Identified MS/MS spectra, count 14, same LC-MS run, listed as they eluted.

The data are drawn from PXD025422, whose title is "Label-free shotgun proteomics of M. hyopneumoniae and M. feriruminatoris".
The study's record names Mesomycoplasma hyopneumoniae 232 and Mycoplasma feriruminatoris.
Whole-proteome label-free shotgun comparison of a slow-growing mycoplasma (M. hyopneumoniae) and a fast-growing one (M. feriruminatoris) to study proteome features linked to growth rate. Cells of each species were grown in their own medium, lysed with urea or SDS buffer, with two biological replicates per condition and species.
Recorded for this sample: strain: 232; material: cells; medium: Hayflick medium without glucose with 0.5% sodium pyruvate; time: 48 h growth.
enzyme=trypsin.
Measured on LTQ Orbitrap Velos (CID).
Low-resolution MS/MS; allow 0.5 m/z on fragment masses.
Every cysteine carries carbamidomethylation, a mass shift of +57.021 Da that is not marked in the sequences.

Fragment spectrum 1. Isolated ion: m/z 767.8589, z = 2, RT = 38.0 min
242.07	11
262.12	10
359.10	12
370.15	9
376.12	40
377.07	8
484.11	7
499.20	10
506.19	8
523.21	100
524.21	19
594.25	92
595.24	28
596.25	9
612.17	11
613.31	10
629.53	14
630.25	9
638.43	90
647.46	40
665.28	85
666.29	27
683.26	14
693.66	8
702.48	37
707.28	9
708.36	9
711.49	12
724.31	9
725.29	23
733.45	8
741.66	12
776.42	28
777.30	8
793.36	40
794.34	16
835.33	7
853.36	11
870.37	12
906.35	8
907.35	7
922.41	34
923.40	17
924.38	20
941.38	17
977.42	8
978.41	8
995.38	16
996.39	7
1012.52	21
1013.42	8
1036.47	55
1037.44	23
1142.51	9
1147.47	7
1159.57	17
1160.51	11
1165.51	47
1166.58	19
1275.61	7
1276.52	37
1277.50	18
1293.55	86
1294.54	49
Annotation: 262.12 is y2 +DK, 376.12 is y3 +N, 523.21 is y4 +F, 594.25 is y5 +A, 665.28 is y6 +A, 793.36 is y7 +Q, 922.41 is y8 +E, 1036.47 is y9 +N, 1165.51 is y10 +E, 1293.55 is y11 +Q, 647.46 is y11^2, 711.49 is y12^2 +Q, 242.07 is b2 +LQ, 370.15 is b3 +Q, 499.20 is b4 +E, 613.31 is b5 +N, 870.37 is b7 +EQ, 941.38 is b8 +A, 1012.52 is b9 +A, 1159.57 is b10 +F, 359.10 is y3-NH3, 506.19 is y4-NH3, 1147.47 is y10-H2O, 1275.61 is y11-H2O, 1276.52 is y11-NH3, 638.43 is y11-H2O^2, 702.48 is y12-H2O^2, 724.31 is b6-H2O, 725.29 is b6-NH3, 853.36 is b7-NH3, 924.38 is b8-NH3, 995.38 is b9-NH3, 1142.51 is b10-NH3, 377.07 is y3 iso1, 524.21 is y4 iso1, 666.29 is y6 iso1, 794.34 is y7 iso1, 996.39 is b9-NH3 iso1, 1013.42 is b9 iso1, 1037.44 is y9 iso1, 1160.51 is b10 iso1, 1166.58 is y10 iso1, 1277.50 is y11-NH3 iso1, 1294.54 is y11 iso1
Interpretation: LQQENEQAAFNDK
Probability: 99%
Next best: none
Calculated mass: 1533.7059 Da; Explained intensity: 84%; Bonds covered: 11 of 12

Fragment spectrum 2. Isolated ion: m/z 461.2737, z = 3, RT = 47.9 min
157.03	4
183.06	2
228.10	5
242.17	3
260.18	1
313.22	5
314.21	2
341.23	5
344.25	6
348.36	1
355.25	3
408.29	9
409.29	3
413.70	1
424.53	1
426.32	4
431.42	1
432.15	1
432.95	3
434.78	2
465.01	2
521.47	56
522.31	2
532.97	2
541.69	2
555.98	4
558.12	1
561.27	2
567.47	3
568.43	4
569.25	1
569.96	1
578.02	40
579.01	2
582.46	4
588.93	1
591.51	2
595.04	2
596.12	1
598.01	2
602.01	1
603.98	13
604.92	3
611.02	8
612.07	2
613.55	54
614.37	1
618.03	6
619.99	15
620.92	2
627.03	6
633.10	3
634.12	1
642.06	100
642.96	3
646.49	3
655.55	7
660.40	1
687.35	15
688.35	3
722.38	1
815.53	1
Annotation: 687.35 is y6, 344.25 is y6^2, 408.29 is y7^2 +K, 521.47 is y9^2 +IL, 578.02 is y10^2 +L, 613.55 is y11^2 +A, 642.06 is y12^2 +G, 157.03 is b2 +VG, 228.10 is b3 +A, 341.23 is b4 +L, 567.47 is b6 +IL, 313.22 is a4, 426.32 is a5, 688.35 is y6 iso1
Interpretation: VGALILKPEANEK
Probability: 99%
Next best: none
Calculated mass: 1380.7977 Da; Explained intensity: 69%; Bonds covered: 6 of 12

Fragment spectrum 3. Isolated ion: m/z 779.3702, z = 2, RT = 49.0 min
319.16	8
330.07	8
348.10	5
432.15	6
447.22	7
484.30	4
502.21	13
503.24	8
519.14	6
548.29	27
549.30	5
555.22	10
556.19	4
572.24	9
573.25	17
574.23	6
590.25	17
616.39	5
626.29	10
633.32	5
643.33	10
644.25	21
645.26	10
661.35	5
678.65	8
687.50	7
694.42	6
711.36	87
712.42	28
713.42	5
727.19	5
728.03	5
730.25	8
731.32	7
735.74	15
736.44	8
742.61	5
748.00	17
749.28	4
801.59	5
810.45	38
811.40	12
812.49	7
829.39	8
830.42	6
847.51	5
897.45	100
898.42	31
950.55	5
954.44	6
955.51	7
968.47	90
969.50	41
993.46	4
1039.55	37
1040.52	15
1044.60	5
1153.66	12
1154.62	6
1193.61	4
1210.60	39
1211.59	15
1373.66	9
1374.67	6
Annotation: 319.16 is y3 +SGR, 447.22 is y4 +Q, 548.29 is y5 +T, 711.36 is y6 +Y, 810.45 is y7 +V, 897.45 is y8 +S, 968.47 is y9 +A, 1039.55 is y10 +A, 1153.66 is y11 +N, 1210.60 is y12 +G, 1373.66 is y13 +Y, 687.50 is y13^2, 735.74 is y14^2 +P, 348.10 is b3 +SPY, 519.14 is b5 +GN, 590.25 is b6 +A, 661.35 is b7 +A, 847.51 is b9 +SV, 694.42 is y6-NH3, 950.55 is y9-H2O, 1193.61 is y12-NH3, 330.07 is b3-H2O, 502.21 is b5-NH3, 572.24 is b6-H2O, 573.25 is b6-NH3, 643.33 is b7-H2O, 644.25 is b7-NH3, 730.25 is b8-H2O, 829.39 is b9-H2O, 993.46 is b10-NH3, 633.32 is a7, 549.30 is y5 iso1, 574.23 is b6-NH3 iso1, 645.26 is b7-NH3 iso1, 712.42 is y6 iso1, 811.40 is y7 iso1, 898.42 is y8 iso1, 969.50 is y9 iso1, 1040.52 is y10 iso1, 1154.62 is y11 iso1, 1211.59 is y12 iso1, 1374.67 is y13 iso1
Interpretation: SPYGNAASVYTQSGR
Probability: 99%
Next best: none
Calculated mass: 1556.7219 Da; Explained intensity: 85%; Bonds covered: 12 of 14

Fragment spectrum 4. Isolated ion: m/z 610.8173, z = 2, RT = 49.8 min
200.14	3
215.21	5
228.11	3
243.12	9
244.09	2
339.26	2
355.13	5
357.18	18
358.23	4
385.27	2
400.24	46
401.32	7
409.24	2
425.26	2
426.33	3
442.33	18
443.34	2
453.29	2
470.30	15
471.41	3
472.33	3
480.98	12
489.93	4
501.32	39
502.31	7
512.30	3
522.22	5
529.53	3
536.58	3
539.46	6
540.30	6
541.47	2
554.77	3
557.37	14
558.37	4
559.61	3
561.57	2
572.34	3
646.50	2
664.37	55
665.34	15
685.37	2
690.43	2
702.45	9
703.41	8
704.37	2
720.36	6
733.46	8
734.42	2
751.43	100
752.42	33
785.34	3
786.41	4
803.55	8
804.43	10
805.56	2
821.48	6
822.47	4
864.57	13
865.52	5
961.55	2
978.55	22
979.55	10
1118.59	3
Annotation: 400.24 is y4, 501.32 is y5 +T, 664.37 is y6 +Y, 751.43 is y7 +S, 864.57 is y8 +L, 978.55 is y9 +N, 489.93 is y9^2, 243.12 is b2 +LE, 357.18 is b3 +N, 470.30 is b4 +L, 557.37 is b5 +S, 720.36 is b6 +Y, 821.48 is b7 +T, 228.11 is y2-H2O, 733.46 is y7-H2O, 961.55 is y9-NH3, 480.98 is y9-H2O^2, 339.26 is b3-H2O, 453.29 is b4-NH3, 539.46 is b5-H2O, 702.45 is b6-H2O, 803.55 is b7-H2O, 804.43 is b7-NH3, 215.21 is a2, 442.33 is a4, 358.23 is b3 iso1, 401.32 is y4 iso1, 471.41 is b4 iso1, 502.31 is y5 iso1, 558.37 is b5 iso1, 665.34 is y6 iso1, 752.42 is y7 iso1, 805.56 is b7-NH3 iso1, 822.47 is b7 iso1, 865.52 is y8 iso1, 979.55 is y9 iso1
Interpretation: LENLSYTPGAR
Probability: 99%
Next best: none
Calculated mass: 1219.6197 Da; Explained intensity: 87%; Bonds covered: 6 of 10

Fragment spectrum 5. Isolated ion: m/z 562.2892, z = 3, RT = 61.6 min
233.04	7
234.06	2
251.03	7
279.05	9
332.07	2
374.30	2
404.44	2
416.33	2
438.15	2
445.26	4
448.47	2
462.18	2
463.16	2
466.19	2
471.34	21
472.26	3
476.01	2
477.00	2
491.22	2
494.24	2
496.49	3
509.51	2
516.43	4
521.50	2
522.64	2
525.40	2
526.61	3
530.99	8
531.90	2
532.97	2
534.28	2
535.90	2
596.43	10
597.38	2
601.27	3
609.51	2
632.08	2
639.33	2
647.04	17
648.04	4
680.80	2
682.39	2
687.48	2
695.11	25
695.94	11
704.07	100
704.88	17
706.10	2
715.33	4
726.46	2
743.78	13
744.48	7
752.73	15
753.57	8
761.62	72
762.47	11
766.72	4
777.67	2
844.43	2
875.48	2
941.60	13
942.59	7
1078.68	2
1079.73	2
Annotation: 601.27 is y5, 715.33 is y6 +N, 941.60 is y8 +PE, 471.34 is y8^2, 1078.68 is y9 +H, 596.43 is y10^2 +I, 647.04 is y11^2 +T, 704.07 is y12^2 +N, 761.62 is y13^2 +D, 279.05 is b2 +YD, 744.48 is b6, 530.99 is y9-H2O^2, 695.11 is y12-H2O^2, 251.03 is a2, 752.73 is y13-H2O^2 or y13-NH3^2, 942.59 is y8 iso1
Interpretation: YDNTIHPENVEILK
Probability: 99%
Next best: none
Calculated mass: 1683.8468 Da; Explained intensity: 67%; Bonds covered: 8 of 13

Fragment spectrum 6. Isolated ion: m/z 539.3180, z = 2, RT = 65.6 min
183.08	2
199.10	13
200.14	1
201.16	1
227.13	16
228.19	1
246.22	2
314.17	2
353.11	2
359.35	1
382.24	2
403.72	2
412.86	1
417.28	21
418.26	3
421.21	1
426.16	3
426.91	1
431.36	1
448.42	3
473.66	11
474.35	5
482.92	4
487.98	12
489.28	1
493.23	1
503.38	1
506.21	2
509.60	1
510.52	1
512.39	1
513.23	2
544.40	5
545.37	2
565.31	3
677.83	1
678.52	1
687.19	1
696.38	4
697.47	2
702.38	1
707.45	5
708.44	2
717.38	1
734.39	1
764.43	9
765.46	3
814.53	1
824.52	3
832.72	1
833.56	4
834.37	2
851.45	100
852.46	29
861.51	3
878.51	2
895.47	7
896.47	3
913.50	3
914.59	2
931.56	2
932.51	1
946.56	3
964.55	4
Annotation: 544.40 is y5, 707.45 is y6 +Y, 764.43 is y7 +G, 851.45 is y8 +S, 426.16 is y8^2, 964.55 is y9 +L, 482.92 is y9^2, 227.13 is b2 +IL, 931.56 is b9, 833.56 is y8-H2O, 417.28 is y8-H2O^2, 946.56 is y9-H2O, 913.50 is b9-H2O, 199.10 is a2, 506.21 is a5, 545.37 is y5 iso1, 708.44 is y6 iso1, 765.46 is y7 iso1, 834.37 is y8-H2O iso1, 852.46 is y8 iso1, 932.51 is b9 iso1
Interpretation: ILSGYANLVK
Probability: 99%
Next best: none
Calculated mass: 1076.6230 Da; Explained intensity: 70%; Bonds covered: 6 of 9

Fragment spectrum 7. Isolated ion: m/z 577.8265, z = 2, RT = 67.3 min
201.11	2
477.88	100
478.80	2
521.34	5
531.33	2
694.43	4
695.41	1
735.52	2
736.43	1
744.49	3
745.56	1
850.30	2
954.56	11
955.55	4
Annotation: 694.43 is y6, 954.56 is y8 +PY, 477.88 is y8^2, 521.34 is y9^2 +S, 201.11 is b2 +IS, 695.41 is y6 iso1, 955.55 is y8 iso1
Interpretation: ISPYYGIITK
Probability: 90%
Next best: none
Calculated mass: 1153.6383 Da; Explained intensity: 91%; Bonds covered: 3 of 9

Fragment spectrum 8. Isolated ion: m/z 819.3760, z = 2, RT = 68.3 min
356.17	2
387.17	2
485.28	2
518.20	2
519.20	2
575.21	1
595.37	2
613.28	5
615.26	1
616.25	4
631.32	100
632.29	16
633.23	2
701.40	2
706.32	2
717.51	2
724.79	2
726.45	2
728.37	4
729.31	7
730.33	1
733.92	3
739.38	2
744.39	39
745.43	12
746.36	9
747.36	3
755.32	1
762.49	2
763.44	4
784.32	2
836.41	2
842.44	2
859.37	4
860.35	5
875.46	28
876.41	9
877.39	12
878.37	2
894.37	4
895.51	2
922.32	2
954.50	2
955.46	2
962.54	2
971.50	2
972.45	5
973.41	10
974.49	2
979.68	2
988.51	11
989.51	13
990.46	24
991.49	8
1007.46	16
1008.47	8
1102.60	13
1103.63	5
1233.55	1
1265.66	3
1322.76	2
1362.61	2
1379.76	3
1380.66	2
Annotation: 631.32 is y5, 744.39 is y6 +L, 875.46 is y7 +M, 988.51 is y8 +L, 1102.60 is y9 +N, 1265.66 is y10 +Y, 1322.76 is y11 +G, 1379.76 is y12 +G, 733.92 is y13^2 +S, 763.44 is b8, 894.37 is b9 +M, 1007.46 is b10 +L, 1233.55 is b12 +PE, 387.17 is y3-H2O, 613.28 is y5-H2O, 356.17 is b5-NH3, 518.20 is b6-H2O, 519.20 is b6-NH3, 877.39 is b9-NH3, 989.51 is b10-H2O, 990.46 is b10-NH3, 745.43 is y6 iso1, 878.37 is b9-NH3 iso1, 895.51 is b9 iso1, 991.49 is b10-NH3 iso1, 1008.47 is b10 iso1, 1103.63 is y9 iso1, 1380.66 is y12 iso1
Interpretation: GNSGGYNLMLPEEEK
Probability: 99%
Next best: none
Calculated mass: 1636.7403 Da; Explained intensity: 73%; Bonds covered: 10 of 14

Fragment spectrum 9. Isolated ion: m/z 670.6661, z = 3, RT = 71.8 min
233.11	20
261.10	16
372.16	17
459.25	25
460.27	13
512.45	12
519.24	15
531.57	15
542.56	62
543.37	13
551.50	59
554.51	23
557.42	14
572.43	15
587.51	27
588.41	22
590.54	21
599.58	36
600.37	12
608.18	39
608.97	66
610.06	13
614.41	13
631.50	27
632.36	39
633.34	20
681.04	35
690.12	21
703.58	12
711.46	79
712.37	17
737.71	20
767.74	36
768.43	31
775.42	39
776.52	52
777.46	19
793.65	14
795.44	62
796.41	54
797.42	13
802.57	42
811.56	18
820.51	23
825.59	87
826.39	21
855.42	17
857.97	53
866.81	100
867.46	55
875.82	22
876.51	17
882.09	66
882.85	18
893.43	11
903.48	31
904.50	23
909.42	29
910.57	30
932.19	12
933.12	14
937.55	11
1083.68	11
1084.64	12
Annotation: 372.16 is y3 +PQK, 459.25 is y4 +S, 775.42 is y7 +TSQ, 903.48 is y8 +Q, 551.50 is y10^2 +PT, 608.18 is y11^2 +N, 690.12 is y12^2 +Y, 932.19 is y16^2, 261.10 is b2 +FL, 519.24 is b4 +EE, 632.36 is b5 +L, 795.44 is b6 +Y, 909.42 is b7 +N, 554.51 is b9^2 +PT, 776.52 is b13^2, 614.41 is b5-H2O, 703.58 is b12-H2O^2, 233.11 is a2, 633.34 is b5 iso1, 904.50 is y8 iso1
Interpretation: FLEELYNPTQTSQSPQK
Probability: 99%
Next best: none
Calculated mass: 2008.9742 Da; Explained intensity: 30%; Bonds covered: 10 of 16

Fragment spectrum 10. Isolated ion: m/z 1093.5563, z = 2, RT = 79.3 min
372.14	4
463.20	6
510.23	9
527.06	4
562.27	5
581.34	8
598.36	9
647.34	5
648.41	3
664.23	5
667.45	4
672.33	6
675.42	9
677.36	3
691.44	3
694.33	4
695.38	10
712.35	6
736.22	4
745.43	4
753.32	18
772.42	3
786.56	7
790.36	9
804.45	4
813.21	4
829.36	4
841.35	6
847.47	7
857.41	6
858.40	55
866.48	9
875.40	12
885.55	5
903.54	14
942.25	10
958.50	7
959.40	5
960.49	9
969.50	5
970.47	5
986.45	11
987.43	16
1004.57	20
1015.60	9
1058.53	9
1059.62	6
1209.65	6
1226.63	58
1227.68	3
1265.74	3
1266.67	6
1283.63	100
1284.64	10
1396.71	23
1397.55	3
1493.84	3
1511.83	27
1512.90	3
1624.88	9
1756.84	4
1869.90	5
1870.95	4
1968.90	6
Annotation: 672.33 is y7, 786.56 is y8 +N, 958.50 is y10 +GD, 1015.60 is y11 +G, 1226.63 is y13 +PN, 1283.63 is y14 +G, 1396.71 is y15 +L, 1511.83 is y16 +D, 1624.88 is y17 +I, 562.27 is b5, 675.42 is b6 +I, 790.36 is b7 +D, 903.54 is b8 +L, 960.49 is b9 +G, 1756.84 is b18, 1869.90 is b19 +I, 1968.90 is b20 +V, 598.36 is y6-NH3, 1209.65 is y13-NH3, 1265.74 is y14-H2O, 1266.67 is y14-NH3, 1493.84 is y16-H2O, 942.25 is y19-H2O^2, 772.42 is b7-H2O, 885.55 is b8-H2O, 647.34 is a6, 875.40 is a8, 959.40 is y10 iso1, 1227.68 is y13 iso1, 1284.64 is y14 iso1, 1397.55 is y15 iso1, 1512.90 is y16 iso1, 1870.95 is b19 iso1
Interpretation: VADYIIDLGPNGGDNGGQIVAK
Probability: 99%
Next best: none
Calculated mass: 2185.1015 Da; Explained intensity: 61%; Bonds covered: 12 of 21

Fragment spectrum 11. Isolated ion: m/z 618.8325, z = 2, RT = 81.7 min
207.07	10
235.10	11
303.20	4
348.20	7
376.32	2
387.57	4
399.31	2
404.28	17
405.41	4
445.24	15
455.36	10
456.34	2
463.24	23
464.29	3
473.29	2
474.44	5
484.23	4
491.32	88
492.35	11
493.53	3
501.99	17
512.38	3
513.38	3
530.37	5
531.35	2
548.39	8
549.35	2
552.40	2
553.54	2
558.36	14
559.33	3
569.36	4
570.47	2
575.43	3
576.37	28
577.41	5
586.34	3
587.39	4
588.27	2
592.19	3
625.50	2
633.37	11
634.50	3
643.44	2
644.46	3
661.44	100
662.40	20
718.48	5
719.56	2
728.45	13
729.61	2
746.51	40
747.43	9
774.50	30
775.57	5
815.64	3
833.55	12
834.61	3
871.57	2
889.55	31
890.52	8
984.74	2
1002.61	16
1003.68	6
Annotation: 303.20 is y2 +QR, 404.28 is y3 +T, 491.32 is y4 +S, 661.44 is y6 +GI, 774.50 is y7 +L, 889.55 is y8 +D, 1002.61 is y9 +L, 501.99 is y9^2, 575.43 is y10^2 +F, 235.10 is b2 +SF, 348.20 is b3 +L, 463.24 is b4 +D, 576.37 is b5 +L, 633.37 is b6 +G, 746.51 is b7 +I, 833.55 is b8 +S, 473.29 is y4-H2O, 586.34 is y5-H2O, 587.39 is y5-NH3, 643.44 is y6-H2O, 644.46 is y6-NH3, 445.24 is b4-H2O, 558.36 is b5-H2O, 728.45 is b7-H2O, 207.07 is a2, 548.39 is a5, 718.48 is a7, 405.41 is y3 iso1, 464.29 is b4 iso1, 492.35 is y4 iso1, 559.33 is b5-H2O iso1, 577.41 is b5 iso1, 588.27 is y5-NH3 iso1, 634.50 is b6 iso1, 662.40 is y6 iso1, 729.61 is b7-H2O iso1, 747.43 is b7 iso1, 775.57 is y7 iso1, 834.61 is b8 iso1, 890.52 is y8 iso1, 1003.68 is y9 iso1
Interpretation: SFLDLGISTQR
Probability: 99%
Next best: none
Calculated mass: 1235.6510 Da; Explained intensity: 90%; Bonds covered: 9 of 10

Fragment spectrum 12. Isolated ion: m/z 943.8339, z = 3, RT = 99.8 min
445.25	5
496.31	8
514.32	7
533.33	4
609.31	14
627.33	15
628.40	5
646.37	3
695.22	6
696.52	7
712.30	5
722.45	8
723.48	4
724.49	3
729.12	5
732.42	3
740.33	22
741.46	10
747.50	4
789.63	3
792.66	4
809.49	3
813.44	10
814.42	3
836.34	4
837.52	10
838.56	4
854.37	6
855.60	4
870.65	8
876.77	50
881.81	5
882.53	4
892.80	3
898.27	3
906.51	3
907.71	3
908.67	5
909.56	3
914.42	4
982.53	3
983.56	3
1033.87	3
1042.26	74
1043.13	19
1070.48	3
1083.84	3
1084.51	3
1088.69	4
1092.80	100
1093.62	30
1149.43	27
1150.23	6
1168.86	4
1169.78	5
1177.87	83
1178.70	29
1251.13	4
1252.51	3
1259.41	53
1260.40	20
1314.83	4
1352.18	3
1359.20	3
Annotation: 732.42 is y6, 982.53 is y8 +HI, 870.65 is y16^2, 1042.26 is y19^2 +PFV, 1092.80 is y20^2 +T, 1149.43 is y21^2 +I, 1177.87 is y22^2 +G, 1259.41 is y23^2 +Y, 533.33 is b5, 646.37 is b6 +I, 747.50 is b7 +T, 496.31 is b9^2 +PF
Interpretation: IAQYGITPFVGVISSSNLHILNDNEK
Probability: 90%
Next best: none
Calculated mass: 2828.4709 Da; Explained intensity: 48%; Bonds covered: 9 of 25

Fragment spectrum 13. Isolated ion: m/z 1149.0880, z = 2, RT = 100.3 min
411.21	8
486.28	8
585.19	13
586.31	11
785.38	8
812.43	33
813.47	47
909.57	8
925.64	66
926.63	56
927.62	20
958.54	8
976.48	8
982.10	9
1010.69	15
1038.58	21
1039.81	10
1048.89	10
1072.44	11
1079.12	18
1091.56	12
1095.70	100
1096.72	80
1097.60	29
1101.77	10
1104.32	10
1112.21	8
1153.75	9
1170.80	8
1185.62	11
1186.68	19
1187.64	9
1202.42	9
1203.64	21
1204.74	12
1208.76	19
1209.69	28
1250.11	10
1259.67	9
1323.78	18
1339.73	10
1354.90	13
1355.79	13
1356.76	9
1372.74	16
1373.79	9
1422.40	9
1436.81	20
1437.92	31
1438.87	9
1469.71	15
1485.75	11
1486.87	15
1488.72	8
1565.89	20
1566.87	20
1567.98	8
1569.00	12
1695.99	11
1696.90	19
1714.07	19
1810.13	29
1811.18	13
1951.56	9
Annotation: 411.21 is y3 +TYK, 812.43 is y7, 925.64 is y8 +I, 1038.58 is y9 +I, 1095.70 is y10 +G, 1208.76 is y11 +L, 1436.81 is y13 +NN, 1565.89 is y14 +E, 1259.67 is b11, 1372.74 is b12 +I, 1485.75 is b13 +I, 958.54 is b8-NH3, 1072.44 is b9-NH3, 1185.62 is b10-NH3, 1695.99 is b15-NH3, 1096.72 is y10 iso1, 1373.79 is b12 iso1, 1566.87 is y14 iso1
Interpretation: FDLINEENNLGIINLSSTYK
Probability: 90%
Next best: none
Calculated mass: 2296.1587 Da; Explained intensity: 40%; Bonds covered: 8 of 19

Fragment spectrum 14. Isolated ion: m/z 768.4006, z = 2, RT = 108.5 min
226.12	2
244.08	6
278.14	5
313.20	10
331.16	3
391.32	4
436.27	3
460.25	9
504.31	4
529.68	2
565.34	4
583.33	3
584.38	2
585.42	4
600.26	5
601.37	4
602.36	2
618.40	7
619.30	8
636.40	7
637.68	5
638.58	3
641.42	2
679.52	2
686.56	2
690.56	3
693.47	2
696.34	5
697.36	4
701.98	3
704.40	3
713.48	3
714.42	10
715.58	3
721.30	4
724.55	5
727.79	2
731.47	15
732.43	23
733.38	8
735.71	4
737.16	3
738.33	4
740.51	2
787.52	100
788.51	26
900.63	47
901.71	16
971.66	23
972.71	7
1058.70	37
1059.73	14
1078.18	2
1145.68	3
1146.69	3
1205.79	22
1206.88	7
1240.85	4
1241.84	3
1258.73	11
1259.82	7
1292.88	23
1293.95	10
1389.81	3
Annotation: 278.14 is y2 +MK, 391.32 is y3 +I, 504.31 is y4 +L, 690.56 is y5 +W, 787.52 is y6 +P, 900.63 is y7 +L, 971.66 is y8 +A, 1058.70 is y9 +S, 1205.79 is y10 +F, 1292.88 is y11 +S, 244.08 is b2 +NE, 331.16 is b3 +S, 565.34 is b5 +FS, 636.40 is b6 +A, 1145.68 is b10, 1258.73 is b11 +I, 1389.81 is b12 +M, 226.12 is b2-H2O, 313.20 is b3-H2O, 460.25 is b4-H2O, 618.40 is b6-H2O, 619.30 is b6-NH3, 731.47 is b7-H2O, 732.43 is b7-NH3, 1240.85 is b11-H2O, 733.38 is b7-NH3 iso1, 788.51 is y6 iso1, 901.71 is y7 iso1, 972.71 is y8 iso1, 1059.73 is y9 iso1, 1146.69 is b10 iso1, 1206.88 is y10 iso1, 1259.82 is b11 iso1, 1293.95 is y11 iso1
Interpretation: NESFSALPWLIMK
Probability: 99%
Next best: none
Calculated mass: 1534.7854 Da; Explained intensity: 82%; Bonds covered: 11 of 12